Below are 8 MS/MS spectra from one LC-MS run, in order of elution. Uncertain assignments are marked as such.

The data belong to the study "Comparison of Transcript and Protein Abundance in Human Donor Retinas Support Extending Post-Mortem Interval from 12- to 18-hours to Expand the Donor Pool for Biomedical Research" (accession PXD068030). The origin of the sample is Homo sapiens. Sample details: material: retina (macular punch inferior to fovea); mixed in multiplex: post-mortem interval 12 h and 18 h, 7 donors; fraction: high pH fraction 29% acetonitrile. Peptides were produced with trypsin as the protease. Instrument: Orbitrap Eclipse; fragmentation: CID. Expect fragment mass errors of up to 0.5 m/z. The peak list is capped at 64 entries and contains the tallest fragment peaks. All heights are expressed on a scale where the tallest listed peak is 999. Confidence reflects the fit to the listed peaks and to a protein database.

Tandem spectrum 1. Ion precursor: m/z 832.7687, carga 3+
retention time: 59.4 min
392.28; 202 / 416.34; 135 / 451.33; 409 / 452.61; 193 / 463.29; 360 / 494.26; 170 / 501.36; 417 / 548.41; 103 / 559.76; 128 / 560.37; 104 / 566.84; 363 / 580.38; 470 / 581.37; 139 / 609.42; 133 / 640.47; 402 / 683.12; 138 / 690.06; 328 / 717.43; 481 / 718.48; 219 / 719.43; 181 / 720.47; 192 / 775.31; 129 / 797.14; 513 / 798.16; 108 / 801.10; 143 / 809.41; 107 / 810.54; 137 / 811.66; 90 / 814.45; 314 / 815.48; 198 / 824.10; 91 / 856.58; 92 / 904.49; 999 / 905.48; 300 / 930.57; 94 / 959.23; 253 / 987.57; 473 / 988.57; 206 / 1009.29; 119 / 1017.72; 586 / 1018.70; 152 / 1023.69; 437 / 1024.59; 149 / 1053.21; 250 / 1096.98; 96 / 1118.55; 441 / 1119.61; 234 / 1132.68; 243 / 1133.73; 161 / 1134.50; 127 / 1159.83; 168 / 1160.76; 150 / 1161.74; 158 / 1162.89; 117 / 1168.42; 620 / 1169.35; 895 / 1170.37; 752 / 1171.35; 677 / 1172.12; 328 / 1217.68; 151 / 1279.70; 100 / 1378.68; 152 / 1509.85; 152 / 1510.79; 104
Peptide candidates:
- [+304.2071]-SAPSADAPMFVMGVNHEK[+304.2071] [99%]
Theoretical neutral mass: 2495.2798 Da
Share of listed intensity explained: 59%
Assigned peaks: 392.28 (b(1)), 416.34 (y(4) 2+), 451.33 (y(1)), 463.29 (b(2)), 494.26 (y(6) 2+), 560.37 (b(3)), 566.84 (b(9) 2+), 580.38 (y(2)), 581.37 (y(2) isotope), 609.42 (y(8) 2+), 640.47 (b(10) 2+), 683.12 (y(9) 2+), 690.06 (b(11) 2+), 717.43 (y(3)), 797.14 (y(11) 2+), 814.45 (y(4)-NH3), 904.49 (b(7)), 905.48 (b(7) isotope), 930.57 (y(5)), 959.23 (b(16) 2+), 987.57 (y(6)), 988.57 (y(6) isotope), 1017.72 (y(16) 2+), 1023.69 (b(17) 2+), 1053.21 (y(17) 2+), 1118.55 (y(7)), 1119.61 (y(7) isotope), 1132.68 (b(9)), 1133.73 (b(9) isotope), 1217.68 (y(8)), 1279.70 (b(10)), 1378.68 (b(11)), 1509.85 (b(12)), 1510.79 (b(12) isotope)

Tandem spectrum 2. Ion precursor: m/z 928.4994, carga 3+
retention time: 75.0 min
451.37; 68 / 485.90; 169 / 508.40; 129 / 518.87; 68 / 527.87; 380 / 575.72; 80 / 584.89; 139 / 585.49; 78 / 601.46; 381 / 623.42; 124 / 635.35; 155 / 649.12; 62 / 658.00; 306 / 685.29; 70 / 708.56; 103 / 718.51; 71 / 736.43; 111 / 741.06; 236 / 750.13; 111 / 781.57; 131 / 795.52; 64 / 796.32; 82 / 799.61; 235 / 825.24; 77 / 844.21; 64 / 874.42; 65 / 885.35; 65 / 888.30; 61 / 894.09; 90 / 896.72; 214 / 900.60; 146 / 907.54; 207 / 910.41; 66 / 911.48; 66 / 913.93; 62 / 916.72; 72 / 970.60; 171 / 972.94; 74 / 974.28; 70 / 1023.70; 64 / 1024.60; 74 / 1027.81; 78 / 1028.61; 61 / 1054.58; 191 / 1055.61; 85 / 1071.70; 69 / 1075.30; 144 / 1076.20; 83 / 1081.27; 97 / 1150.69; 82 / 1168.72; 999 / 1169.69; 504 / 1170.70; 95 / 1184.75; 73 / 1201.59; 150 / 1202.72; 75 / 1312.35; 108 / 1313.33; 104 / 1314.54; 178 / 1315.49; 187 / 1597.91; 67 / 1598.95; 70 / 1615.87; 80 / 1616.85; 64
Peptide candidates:
- [+304.2071]-NTN[+0.9840]GSQFFITTVPTPHLDGK[+304.2071] [85%]
- [+304.2071]-N[+0.9840]TNGSQFFITTVPTPHLDGK[+304.2071] [10%]
Theoretical neutral mass: 2782.4787 Da
Share of listed intensity explained: 63%
Assigned peaks for the leading candidate: 451.37 (y(1)), 485.90 (y(6) 2+), 508.40 (y(2)), 527.87 (b(7) 2+), 584.89 (y(8) 2+), 601.46 (b(8) 2+), 623.42 (y(3)), 635.35 (b(3)), 658.00 (b(9) 2+), 708.56 (b(10) 2+), 718.51 (y(4)-H2O), 736.43 (y(4)), 799.61 (b(12)-H2O 2+), 907.54 (b(6) or b(14) 2+), 970.60 (y(6)), 1024.60 (b(16) 2+), 1054.58 (b(7)), 1055.61 (b(7) isotope), 1071.70 (y(7)), 1075.30 (y(17) 2+), 1081.27 (b(17) 2+), 1150.69 (y(8)-H2O), 1168.72 (y(8)), 1169.69 (y(8) isotope), 1201.59 (b(8)), 1202.72 (b(8) isotope), 1597.91 (b(12)-H2O), 1598.95 (b(12)-H2O isotope), 1615.87 (b(12)), 1616.85 (b(12) isotope)

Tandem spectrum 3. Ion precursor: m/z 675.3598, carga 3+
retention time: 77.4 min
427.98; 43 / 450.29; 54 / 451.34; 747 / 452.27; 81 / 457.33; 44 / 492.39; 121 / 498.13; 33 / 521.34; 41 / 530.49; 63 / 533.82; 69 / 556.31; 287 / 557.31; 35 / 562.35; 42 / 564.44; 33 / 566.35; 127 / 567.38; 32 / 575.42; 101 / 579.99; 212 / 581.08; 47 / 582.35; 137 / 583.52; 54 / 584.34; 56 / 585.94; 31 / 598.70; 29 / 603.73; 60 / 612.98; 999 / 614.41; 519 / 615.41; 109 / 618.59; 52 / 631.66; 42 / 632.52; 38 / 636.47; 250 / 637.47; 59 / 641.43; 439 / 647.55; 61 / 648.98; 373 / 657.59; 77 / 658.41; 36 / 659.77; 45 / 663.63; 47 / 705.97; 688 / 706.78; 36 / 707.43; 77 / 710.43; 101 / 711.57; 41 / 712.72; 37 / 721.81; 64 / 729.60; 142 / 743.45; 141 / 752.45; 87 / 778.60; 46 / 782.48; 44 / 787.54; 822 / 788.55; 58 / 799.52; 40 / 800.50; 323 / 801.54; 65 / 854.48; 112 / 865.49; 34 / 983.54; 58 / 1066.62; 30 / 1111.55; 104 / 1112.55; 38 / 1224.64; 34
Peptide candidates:
- [+304.2071]-C[+57.0215]ELFEQLGEYK[+304.2071] [99%]
Theoretical neutral mass: 2023.0582 Da
Share of listed intensity explained: 68%
Assigned peaks: 451.34 (y(1)), 452.27 (y(1) isotope), 457.33 (y(5) 2+), 492.39 (b(5) 2+), 521.34 (y(6) 2+), 556.31 (b(6) 2+), 566.35 (a(2)), 585.94 (y(7) 2+), 612.98 (b(7) 2+), 614.41 (y(2)), 615.41 (y(2) isotope), 641.43 (b(8) 2+), 705.97 (b(9) 2+), 707.43 (b(3)), 743.45 (y(3)), 782.48 (y(4)-H2O), 787.54 (b(10) 2+), 800.50 (y(4)), 801.54 (y(4) isotope), 854.48 (b(4)), 983.54 (b(5)), 1111.55 (b(6)), 1112.55 (b(6) isotope), 1224.64 (b(7))

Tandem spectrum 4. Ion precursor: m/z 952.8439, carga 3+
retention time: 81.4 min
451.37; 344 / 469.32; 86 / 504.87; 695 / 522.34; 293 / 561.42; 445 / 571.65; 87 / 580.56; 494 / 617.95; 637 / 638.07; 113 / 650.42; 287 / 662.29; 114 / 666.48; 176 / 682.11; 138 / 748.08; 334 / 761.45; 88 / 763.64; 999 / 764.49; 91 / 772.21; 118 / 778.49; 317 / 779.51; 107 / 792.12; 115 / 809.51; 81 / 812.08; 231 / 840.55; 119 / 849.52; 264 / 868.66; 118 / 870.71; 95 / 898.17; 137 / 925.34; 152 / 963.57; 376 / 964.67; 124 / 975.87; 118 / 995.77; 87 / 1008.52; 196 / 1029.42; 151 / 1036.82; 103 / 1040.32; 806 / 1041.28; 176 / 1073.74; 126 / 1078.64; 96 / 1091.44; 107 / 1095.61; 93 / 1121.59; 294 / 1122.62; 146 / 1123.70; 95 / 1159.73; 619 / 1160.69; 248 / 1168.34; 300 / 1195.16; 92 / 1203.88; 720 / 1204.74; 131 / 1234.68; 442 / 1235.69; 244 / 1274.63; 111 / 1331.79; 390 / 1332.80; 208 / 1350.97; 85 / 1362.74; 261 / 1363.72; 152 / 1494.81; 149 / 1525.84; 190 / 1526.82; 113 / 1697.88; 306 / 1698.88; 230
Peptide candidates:
- [+304.2071]-NN[+0.9840]QFQALLQYGDPVNAQQAK[+304.2071] [55%]
- [+304.2071]-N[+0.9840]NQFQALLQYGDPVNAQQAK[+304.2071] [25%]
- [+304.2071]-NNQ[+0.9840]FQALLQYGDPVNAQQAK[+304.2071] [15%]
Assigned peaks for the leading candidate: 451.37 (y(1)), 504.87 (b(6) 2+), 522.34 (y(2)), 561.42 (b(7) 2+), 580.56 (y(8) 2+), 617.95 (b(8) 2+), 638.07 (y(9) 2+), 650.42 (y(3)), 662.29 (b(3)), 666.48 (y(10) 2+), 748.08 (y(11) 2+), 761.45 (y(4)-NH3), 763.64 (b(10) 2+), 778.49 (y(4)), 779.51 (y(4) isotope), 792.12 (b(11) 2+), 809.51 (b(4)), 812.08 (y(12) 2+), 840.55 (b(12)-H2O 2+), 849.52 (y(5)), 868.66 (y(13) 2+), 898.17 (b(13) 2+), 925.34 (y(14) 2+), 963.57 (y(6)), 964.67 (y(6) isotope), 1008.52 (b(6)), 1040.32 (b(16) 2+), 1121.59 (b(7)), 1122.62 (b(7) isotope), 1159.73 (y(8)), 1160.69 (y(8) isotope), 1168.34 (b(18) 2+), 1203.88 (b(19) 2+), 1234.68 (b(8)), 1235.69 (b(8) isotope), 1274.63 (y(9)), 1331.79 (y(10)), 1332.80 (y(10) isotope), 1362.74 (b(9)), 1363.72 (b(9) isotope), 1494.81 (y(11)), 1525.84 (b(10)), 1526.82 (b(10) isotope), 1697.88 (b(12)), 1698.88 (b(12) isotope)

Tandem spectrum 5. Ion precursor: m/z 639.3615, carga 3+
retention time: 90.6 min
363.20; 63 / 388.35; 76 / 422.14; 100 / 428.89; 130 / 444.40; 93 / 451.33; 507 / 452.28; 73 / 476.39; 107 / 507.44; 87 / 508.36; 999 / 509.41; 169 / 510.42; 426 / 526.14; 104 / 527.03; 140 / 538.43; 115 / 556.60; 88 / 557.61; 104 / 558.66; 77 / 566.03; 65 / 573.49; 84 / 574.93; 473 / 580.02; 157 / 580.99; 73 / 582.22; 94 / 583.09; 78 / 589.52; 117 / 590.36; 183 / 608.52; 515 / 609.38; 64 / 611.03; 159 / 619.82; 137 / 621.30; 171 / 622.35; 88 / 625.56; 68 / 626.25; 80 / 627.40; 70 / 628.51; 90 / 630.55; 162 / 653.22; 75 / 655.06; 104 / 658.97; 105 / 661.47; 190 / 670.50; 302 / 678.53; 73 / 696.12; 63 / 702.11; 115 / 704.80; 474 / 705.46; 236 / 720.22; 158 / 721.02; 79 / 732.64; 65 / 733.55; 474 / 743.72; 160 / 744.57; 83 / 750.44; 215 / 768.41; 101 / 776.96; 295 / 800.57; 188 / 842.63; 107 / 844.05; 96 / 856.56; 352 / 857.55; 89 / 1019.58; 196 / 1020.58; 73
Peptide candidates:
- [+304.2071]-PIIDLYEEMGK[+304.2071] [99%]
Theoretical neutral mass: 1915.0622 Da
Share of listed intensity explained: 47%
Assigned peaks: 428.89 (b(5) 2+), 451.33 (y(1)), 452.28 (y(1) isotope), 508.36 (y(2)), 509.41 (y(2) isotope), 510.42 (b(6) 2+), 566.03 (b(7)-H2O 2+), 574.93 (b(7) 2+), 628.51 (b(3)), 630.55 (b(8)-H2O 2+), 704.80 (b(9) 2+), 733.55 (b(10) 2+), 750.44 (y(4)-H2O), 768.41 (y(4)), 856.56 (b(5)), 857.55 (b(5) isotope), 1019.58 (b(6)), 1020.58 (b(6) isotope)

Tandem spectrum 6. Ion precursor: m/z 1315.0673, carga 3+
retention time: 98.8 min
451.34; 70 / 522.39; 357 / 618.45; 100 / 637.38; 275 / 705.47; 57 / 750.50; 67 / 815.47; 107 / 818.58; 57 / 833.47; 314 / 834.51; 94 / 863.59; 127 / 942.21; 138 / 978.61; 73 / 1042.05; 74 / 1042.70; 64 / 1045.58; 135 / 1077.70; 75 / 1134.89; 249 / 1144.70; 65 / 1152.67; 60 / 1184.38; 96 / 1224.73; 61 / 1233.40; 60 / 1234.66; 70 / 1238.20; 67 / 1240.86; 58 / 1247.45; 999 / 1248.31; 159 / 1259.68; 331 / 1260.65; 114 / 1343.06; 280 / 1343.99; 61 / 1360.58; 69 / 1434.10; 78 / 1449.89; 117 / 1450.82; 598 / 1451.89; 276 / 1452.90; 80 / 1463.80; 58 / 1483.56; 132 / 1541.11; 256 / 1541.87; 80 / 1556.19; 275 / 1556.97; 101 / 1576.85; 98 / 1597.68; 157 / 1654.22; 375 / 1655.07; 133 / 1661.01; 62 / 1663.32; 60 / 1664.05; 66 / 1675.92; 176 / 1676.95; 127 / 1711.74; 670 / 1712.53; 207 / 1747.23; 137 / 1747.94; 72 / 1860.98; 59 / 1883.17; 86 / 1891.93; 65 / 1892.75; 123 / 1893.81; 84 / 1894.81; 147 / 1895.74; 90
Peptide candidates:
- [+304.2071]-ELASQPDVDGFLVGGASLK[+304.2071]PEFVDIIN[+0.9840]AK[+304.2071] [99%]
Theoretical neutral mass: 3942.1812 Da
Share of listed intensity explained: 81%
Assigned peaks: 451.34 (y(1)), 522.39 (y(2)), 618.45 (b(3)), 637.38 (y(3)), 705.47 (b(4)), 750.50 (y(4)), 815.47 (b(5)-H2O), 833.47 (b(5)), 834.51 (b(5) isotope), 863.59 (y(5)), 942.21 (y(11) 2+), 978.61 (y(6)), 1042.05 (y(13) 2+), 1045.58 (b(7)), 1134.89 (y(16) 2+), 1144.70 (b(8)), 1184.38 (y(17) 2+), 1224.73 (y(8)), 1238.20 (b(19)-H2O 2+), 1240.86 (y(18) 2+), 1247.45 (b(19) 2+), 1259.68 (b(9)), 1260.65 (b(9) isotope), 1343.06 (y(20) 2+), 1360.58 (b(21) 2+), 1434.10 (b(22) 2+), 1449.89 (y(22) 2+), 1450.82 (y(10)), 1451.89 (y(10) isotope), 1463.80 (b(11)), 1483.56 (b(23) 2+), 1541.11 (b(24) 2+), 1556.19 (y(24) 2+), 1576.85 (b(12)), 1597.68 (b(25) 2+), 1654.22 (b(26) 2+), 1663.32 (y(26) 2+), 1675.92 (b(13)), 1676.95 (b(13) isotope), 1711.74 (b(27) 2+), 1747.23 (b(28) 2+ or y(28)-NH3 2+), 1860.98 (b(16)), 1883.17 (y(11))

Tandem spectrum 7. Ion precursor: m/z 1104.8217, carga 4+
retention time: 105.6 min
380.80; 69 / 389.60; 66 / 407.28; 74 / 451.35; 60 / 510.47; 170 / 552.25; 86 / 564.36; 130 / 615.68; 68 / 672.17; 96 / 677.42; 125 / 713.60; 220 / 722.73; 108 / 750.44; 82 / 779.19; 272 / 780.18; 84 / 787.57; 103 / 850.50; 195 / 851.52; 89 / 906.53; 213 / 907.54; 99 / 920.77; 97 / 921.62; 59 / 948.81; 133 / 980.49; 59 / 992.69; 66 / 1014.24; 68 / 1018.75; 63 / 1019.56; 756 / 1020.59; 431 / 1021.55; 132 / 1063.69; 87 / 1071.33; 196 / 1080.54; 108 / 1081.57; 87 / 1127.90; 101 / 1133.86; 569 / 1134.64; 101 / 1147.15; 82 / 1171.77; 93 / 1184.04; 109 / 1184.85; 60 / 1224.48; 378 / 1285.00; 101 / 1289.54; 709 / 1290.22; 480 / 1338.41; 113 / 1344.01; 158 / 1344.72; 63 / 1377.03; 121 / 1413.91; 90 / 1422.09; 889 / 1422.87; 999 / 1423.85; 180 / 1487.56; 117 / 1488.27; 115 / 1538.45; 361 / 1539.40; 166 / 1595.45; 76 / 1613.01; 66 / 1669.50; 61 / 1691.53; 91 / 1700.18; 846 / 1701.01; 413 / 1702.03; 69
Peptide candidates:
- [+304.2071]-N[+0.9840]GSITQIPILTMPNDDITHPIPDLTGYITEGQIYVDR [90%]
Theoretical neutral mass: 4415.2531 Da
Share of listed intensity explained: 37%
Assigned peaks: 510.47 (b(7) 2+), 552.25 (y(4)), 564.36 (b(3)), 672.17 (b(10) 2+), 677.42 (b(4)), 750.44 (a(5)), 850.50 (y(7)), 851.52 (y(7) isotope), 906.53 (b(6)), 907.54 (b(6) isotope), 920.77 (y(16) 2+), 1019.56 (b(7)), 1020.59 (b(7) isotope), 1080.54 (y(9)), 1081.57 (y(9) isotope), 1184.04 (b(19) 2+), 1285.00 (y(34) 3+), 1289.54 (b(21) 2+), 1422.09 (y(25) 2+), 1487.56 (y(26) 2+)

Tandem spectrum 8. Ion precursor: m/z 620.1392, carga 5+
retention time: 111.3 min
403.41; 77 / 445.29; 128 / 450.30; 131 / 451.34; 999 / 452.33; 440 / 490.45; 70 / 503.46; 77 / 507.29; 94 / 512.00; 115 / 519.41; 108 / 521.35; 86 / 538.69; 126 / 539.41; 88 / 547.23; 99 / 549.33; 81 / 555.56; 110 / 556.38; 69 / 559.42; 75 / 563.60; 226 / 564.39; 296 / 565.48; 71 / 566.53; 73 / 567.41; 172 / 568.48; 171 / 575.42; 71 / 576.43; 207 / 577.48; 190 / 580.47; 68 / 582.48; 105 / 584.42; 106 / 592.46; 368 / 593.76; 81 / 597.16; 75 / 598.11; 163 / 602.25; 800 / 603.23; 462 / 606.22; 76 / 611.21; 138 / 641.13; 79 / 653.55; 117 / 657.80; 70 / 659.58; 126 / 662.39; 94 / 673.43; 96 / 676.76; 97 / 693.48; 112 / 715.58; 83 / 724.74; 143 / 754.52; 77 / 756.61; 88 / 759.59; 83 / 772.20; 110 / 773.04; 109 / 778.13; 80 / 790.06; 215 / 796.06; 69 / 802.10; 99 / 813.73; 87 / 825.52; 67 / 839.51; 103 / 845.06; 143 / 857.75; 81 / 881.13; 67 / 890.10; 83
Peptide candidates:
- [+304.2071]-LEGDSTDLSDQIAELQAQIAELK[+304.2071] selected as M+1 [90%]
Theoretical neutral mass: 3094.6531 Da
Share of listed intensity explained: 26%
Assigned peaks: 451.34 (y(1)), 503.46 (y(6) 2+), 519.41 (a(2)), 547.23 (b(2)), 564.39 (y(2)), 565.48 (y(2) isotope), 576.43 (a(3)), 693.48 (y(3)), 759.59 (y(11) 2+), 790.06 (b(12) 2+), 825.52 (b(13) 2+), 881.13 (b(14)-H2O 2+), 890.10 (b(14) 2+)